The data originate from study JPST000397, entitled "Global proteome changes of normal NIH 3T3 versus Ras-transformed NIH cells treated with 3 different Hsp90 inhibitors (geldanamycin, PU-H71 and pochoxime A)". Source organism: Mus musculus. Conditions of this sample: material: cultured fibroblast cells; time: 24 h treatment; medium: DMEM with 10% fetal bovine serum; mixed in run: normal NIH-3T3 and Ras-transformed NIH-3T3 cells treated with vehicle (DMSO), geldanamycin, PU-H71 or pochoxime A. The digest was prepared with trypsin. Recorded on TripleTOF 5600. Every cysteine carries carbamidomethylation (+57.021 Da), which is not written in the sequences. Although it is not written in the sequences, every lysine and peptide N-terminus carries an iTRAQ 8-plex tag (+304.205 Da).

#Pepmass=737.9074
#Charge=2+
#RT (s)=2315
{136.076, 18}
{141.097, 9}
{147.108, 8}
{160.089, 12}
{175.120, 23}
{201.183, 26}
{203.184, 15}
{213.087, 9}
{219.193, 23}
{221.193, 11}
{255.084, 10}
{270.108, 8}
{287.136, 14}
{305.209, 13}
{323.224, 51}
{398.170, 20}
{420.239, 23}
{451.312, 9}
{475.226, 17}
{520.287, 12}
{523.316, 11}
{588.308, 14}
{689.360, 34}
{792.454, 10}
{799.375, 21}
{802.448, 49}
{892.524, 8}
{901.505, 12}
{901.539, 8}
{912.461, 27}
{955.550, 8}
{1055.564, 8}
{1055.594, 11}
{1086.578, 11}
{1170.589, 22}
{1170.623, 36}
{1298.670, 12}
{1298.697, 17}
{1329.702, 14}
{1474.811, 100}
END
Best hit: DYVFLSSALR
Certainty: fair, 70%
Fragment annotation: 136.076 is Imm-Y; 175.120 is y1; 420.239 is b1; 892.524 is y8; 1055.594 is y9